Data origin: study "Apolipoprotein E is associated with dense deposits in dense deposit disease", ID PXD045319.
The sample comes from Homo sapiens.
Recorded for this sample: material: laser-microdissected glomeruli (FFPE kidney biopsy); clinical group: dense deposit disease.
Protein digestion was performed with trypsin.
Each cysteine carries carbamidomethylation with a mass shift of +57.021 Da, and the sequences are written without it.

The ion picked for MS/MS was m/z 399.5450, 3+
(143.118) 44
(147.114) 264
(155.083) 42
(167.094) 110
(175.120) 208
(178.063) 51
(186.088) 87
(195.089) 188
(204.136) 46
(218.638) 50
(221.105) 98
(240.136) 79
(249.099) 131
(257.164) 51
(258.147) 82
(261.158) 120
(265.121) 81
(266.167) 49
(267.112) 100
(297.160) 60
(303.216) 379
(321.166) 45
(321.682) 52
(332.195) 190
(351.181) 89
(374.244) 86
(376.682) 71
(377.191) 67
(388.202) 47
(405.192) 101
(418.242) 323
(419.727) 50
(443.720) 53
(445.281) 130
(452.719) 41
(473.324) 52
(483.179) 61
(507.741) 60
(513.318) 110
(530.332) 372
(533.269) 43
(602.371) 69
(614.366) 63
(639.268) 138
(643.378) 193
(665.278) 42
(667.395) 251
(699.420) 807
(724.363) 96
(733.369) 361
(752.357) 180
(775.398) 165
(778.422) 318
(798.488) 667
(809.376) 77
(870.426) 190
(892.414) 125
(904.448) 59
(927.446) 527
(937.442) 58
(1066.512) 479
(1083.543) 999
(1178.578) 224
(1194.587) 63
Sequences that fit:
#1 LK[Formyl]GHCQLGQK: probable, 85%
PTMs: formylation on K2 | Calculated monoisotopic mass: 1195.6132 Da | Precursor mass error: -0.0 ppm | Source protein: Complement component C6 (C6, P13671) | Position in protein: 769-778 | Taxon: Homo sapiens | Residues the ladder does not order: C5-Q6, G8-Q9
Explained peaks: 147.114 y1, 257.164 y2-H2O, 258.147 y2-NH3, 332.195 y3, 351.181 int(K[Formyl]GH), 376.682 b6++, 445.281 y4, 483.179 int(GHCQ), 724.363 a6, 733.369 y6, 752.357 b6, 870.426 y7, 904.448 b8-H2O, 927.446 y8, 1066.512 y9-NH3, 1083.543 y9